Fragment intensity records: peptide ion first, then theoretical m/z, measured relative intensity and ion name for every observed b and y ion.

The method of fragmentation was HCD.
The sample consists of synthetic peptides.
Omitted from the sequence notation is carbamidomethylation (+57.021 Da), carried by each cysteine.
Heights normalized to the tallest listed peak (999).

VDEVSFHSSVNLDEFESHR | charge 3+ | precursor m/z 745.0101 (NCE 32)
175.119	420	y1
200.109	40	y3++
215.103	849	b2
312.178	120	y2
338.164	90	y5++
344.145	789	b3
399.210	519	y3
402.685	80	y6++
443.214	80	b4
460.199	120	y7++
494.722	30	b9++
516.741	80	y8++
528.253	519	y4
573.762	50	y9++
601.278	110	b11++
657.820	20	b12++
675.321	739	y5
677.314	60	b6
710.329	50	y12++
778.858	380	y13++
779.855	140	b14++
804.363	749	y6
814.373	120	b7
852.392	110	y14++
853.389	70	b15++
895.908	340	y15++
901.405	130	b8
919.390	999	y7
945.442	140	y16++
988.437	240	b9
1009.964	160	y17++
1032.474	240	y8
1067.477	290	y18++
1087.505	140	b10
1146.517	320	y9
1201.548	250	b11
1245.586	100	y10
1332.618	180	y11
1419.650	270	y12
1429.659	60	b13
1556.709	40	y13

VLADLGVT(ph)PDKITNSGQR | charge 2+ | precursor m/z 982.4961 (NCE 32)
175.119	110	y1
213.160	210	b2
284.197	50	b3
360.199	70	y3
399.224	310	b4
447.231	80	y4
512.308	70	b5
558.294	70	y10++
561.274	120	y5
569.329	160	b6
662.322	300	y6
668.398	60	b7
726.846	200	y13++
775.406	270	y7
783.388	400	y14++
840.901	130	y15++
876.420	200	y16++
903.501	340	y8
932.962	70	y17++
1018.528	60	y9
1115.580	999	y10
1296.594	60	y11
1452.684	100	y13

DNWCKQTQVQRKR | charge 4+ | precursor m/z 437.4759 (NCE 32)
175.119	869	y1
230.077	240	b2
272.172	50	y6+++
303.214	90	y2
343.725	410	y5++
391.239	120	y9+++
407.754	410	y6++
416.156	80	b3
444.582	689	y10+++
458.278	999	y7++
506.609	430	y11+++
522.307	779	y8++
544.623	100	y12+++
586.355	539	y9++
666.370	460	y10++

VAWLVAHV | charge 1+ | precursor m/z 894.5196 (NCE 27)
255.145	999	y2
326.182	879	y3
357.192	450	b3
425.251	430	y4
470.276	739	b4
538.335	120	y5
569.345	370	b5
640.382	420	b6
724.414	220	y6
777.441	799	b7
795.451	240	y7

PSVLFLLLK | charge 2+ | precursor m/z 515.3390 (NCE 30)
147.113	340	y1
185.092	430	b2
260.197	200	y2
284.160	260	b3
373.281	210	y3
633.433	360	y5
657.397	130	b6
746.517	609	y6
770.481	150	b7
845.586	539	y7
932.618	999	y8

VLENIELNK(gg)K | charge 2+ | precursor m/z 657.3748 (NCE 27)
147.113	150	y1
213.160	549	b2
342.202	190	b3
389.251	90	y2
456.245	240	b4
486.777	60	y7++
503.294	300	y3
551.299	290	y8++
569.329	170	b5
607.841	320	y9++
616.378	460	y4
698.372	70	b6
745.420	999	y5
811.456	50	b7
858.504	340	y6
972.547	599	y7
1101.590	829	y8
1167.637	80	b9
1214.674	50	y9

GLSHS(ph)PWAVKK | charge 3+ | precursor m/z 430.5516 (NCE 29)
147.113	420	y1
171.113	330	b2
187.642	50	y3++
223.160	100	y4++
258.145	170	b3
275.208	400	y2
281.605	30	b5++
364.726	70	y6++
374.276	340	y3
423.171	30	b7++
445.313	999	y4
560.271	50	y9++
562.202	90	b5
631.393	220	y5
728.445	120	y6

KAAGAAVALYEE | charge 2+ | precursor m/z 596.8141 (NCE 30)
148.060	350	y1
271.176	40	b3
277.103	210	y2
320.692	140	b8++
377.235	110	b9++
399.235	60	b5
440.166	210	y3
458.766	30	b10++
470.272	100	b6
553.250	30	y4
569.341	240	b7
640.378	509	b8
753.462	999	b9
916.525	549	b10
1045.568	160	b11